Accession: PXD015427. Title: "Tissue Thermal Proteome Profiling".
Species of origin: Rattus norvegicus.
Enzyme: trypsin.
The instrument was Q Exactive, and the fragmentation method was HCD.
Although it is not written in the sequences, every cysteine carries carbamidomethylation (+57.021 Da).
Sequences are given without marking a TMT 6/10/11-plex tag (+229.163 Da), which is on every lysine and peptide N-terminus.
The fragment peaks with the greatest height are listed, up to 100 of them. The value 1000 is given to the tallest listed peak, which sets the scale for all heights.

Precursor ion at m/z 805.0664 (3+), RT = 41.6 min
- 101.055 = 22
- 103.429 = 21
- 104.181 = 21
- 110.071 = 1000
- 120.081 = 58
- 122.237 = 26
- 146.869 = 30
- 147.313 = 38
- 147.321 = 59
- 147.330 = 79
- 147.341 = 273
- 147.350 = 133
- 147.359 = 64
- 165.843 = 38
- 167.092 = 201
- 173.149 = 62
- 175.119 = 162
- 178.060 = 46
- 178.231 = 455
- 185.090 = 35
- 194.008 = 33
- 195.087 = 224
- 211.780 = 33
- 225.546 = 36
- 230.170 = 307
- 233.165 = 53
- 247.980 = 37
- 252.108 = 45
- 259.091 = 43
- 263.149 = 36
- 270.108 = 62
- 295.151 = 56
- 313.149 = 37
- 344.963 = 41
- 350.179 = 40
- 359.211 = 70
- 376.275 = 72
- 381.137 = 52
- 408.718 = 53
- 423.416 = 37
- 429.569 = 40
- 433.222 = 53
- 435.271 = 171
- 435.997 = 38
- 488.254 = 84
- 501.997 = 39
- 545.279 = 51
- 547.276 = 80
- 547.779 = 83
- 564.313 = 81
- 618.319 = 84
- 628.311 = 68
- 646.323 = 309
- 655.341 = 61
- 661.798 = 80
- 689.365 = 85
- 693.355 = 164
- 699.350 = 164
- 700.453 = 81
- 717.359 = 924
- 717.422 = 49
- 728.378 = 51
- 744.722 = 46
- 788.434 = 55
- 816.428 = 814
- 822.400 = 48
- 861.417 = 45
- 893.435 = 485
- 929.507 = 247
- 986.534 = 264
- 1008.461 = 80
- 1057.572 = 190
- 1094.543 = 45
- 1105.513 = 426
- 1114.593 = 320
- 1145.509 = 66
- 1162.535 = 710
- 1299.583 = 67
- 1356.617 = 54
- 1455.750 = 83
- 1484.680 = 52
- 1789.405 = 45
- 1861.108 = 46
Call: EEGTAVLGAGHGPDAEEEFLR
Match confidence: almost certain, 99%
PTMs: only the fixed ones; Elemental formula: C101[13C]4H162N27[15N]O37; Calculated mass: 2412.1760 Da; Precursor mass error: +0.6 ppm; Share of listed intensity explained: 73%; Backbone bonds with an ion: 19 of 20; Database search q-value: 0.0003; Order not fixed by the main ion series: F19-L20
Marked peaks: imm H at 110.071, b5 at 717.359, b6 at 816.428, y10 at 1162.535, y7 at 893.435, y9 at 1105.513, b10 at 1114.593, b4 at 646.323, cleaved tag at 230.170, b8 at 986.534, b7 at 929.507, GH internal at 195.087, GH-CO internal at 167.092, b9 at 1057.572, y3 at 435.271, b5-H2O at 699.350, y5 at 693.355, y1 at 175.119, a5 at 689.365, b2 at 488.254, y4 at 564.313, y8 at 1008.461, b1 at 359.211, b4-H2O at 628.311, y11 at 1299.583, y10-NH3 at 1145.509, GPD internal at 270.108, imm F at 120.081, a6 at 788.434, y12 at 1356.617, y14 at 1484.680, b3 at 545.279, y6 at 822.400, GHG internal at 252.108, EE internal at 259.091